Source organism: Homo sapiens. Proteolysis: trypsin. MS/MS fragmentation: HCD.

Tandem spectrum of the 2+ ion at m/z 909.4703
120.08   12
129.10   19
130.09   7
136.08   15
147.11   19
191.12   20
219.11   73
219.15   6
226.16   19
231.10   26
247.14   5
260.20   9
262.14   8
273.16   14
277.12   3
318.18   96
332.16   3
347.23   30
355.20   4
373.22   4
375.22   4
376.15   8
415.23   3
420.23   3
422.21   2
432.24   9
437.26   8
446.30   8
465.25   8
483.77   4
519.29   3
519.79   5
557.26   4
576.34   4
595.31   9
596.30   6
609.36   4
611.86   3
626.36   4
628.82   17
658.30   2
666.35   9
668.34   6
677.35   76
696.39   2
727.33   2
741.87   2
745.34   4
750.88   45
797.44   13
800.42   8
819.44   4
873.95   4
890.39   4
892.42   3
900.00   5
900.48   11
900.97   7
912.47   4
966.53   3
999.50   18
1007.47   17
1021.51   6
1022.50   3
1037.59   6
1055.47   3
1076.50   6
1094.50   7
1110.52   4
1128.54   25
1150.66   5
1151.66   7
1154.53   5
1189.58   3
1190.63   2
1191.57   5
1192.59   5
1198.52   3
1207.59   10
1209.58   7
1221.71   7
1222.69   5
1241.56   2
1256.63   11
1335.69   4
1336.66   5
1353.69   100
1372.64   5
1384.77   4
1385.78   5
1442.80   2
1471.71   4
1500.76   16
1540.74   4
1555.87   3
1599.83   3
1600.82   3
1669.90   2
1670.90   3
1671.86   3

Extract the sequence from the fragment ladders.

The neutral mass calculated from the precursor m/z 909.4703 and charge 2+ is 1816.926 Da.

y ions: C-terminus first, starting mass water plus a proton (19.018):
y1 147.11: +128.09 = K
y2 260.20: +113.09 = L/I
y3 347.23: +87.03 = S
y4 446.30: +99.07 = V
y5 609.36: +163.06 = Y
y6 696.39: +87.03 = S
y7 797.44: +101.05 = T
y8 912.47: +115.03 = D
y9 999.50: +87.03 = S
y10 1128.54: +129.04 = E
y11 1256.63: +128.09 = K
y12 1353.69: +97.06 = P
y13 1500.76: +147.07 = F
y14 1599.83: +99.07 = V
Gap from the last y ion to MH+: 218.10 = a gap that could be A + F

For the b series, read from the N-terminus and start from a proton (1.007):
b2 219.11: +218.10 = a gap that could be A + F
b3 318.18: +99.07 = V
b4 465.25: +147.07 = F
b? 819.44: +354.19 = an open gap
b? 1021.51: +202.07 = a gap that could be A + M, or D + S
b? 1209.58: +188.07 = a gap that could be G + M, or S + T
b? 1372.64: +163.06 = Y
b? 1471.71: +99.07 = V
MH+ minus water minus the last b ion: 328.21 = an open gap

Result: <gap 218.10>VFPKESDTSYVSLK, incomplete where a mass is shown. Mass does not tell L from I, so L stands for either.

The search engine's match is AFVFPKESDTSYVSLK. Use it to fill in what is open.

The gap of 218.10 is AF, calculated 218.106.
The whole peptide comes to 1816.925 Da, against 1816.926 measured.

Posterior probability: 0.99
Fragment ions: {"y12": 1353.69, "b3": 318.18, "y12^2+": 677.35, "b2": 219.11, "y13^2+": 750.88, "y3": 347.23, "y10": 1128.54, "a2": 191.12, "internal PK": 226.16, "y1-H2O": 129.10, "y1": 147.11, "y9": 999.50, "y11^2+": 628.82, "y13": 1500.76, "immonium Y": 136.08, "y7": 797.44, "immonium F": 120.08, "y11": 1256.63, "y2": 260.20, "y4": 446.30, "y14^2+": 800.42, "b4": 465.25, "a4": 437.26, "y1-NH3": 130.09, "b11": 1209.58, "internal FV-CO": 219.15, "b9": 1021.51, "y12-H2O^2+": 668.34, "b12": 1372.64, "y12-NH3": 1336.66, "b11-H2O": 1191.57, "internal FV": 247.14, "y15^2+": 873.95, "y8": 912.47, "internal PKE": 355.20, "y12-H2O": 1335.69, "b14-H2O": 1540.74, "y5": 609.36, "internal PKESD": 557.26, "b7": 819.44, "internal FPK": 373.22, "b13": 1471.71, "y10-H2O": 1110.52, "y14": 1599.83, "internal PKESDT": 658.30, "y6": 696.39, "y13-H2O^2+": 741.87}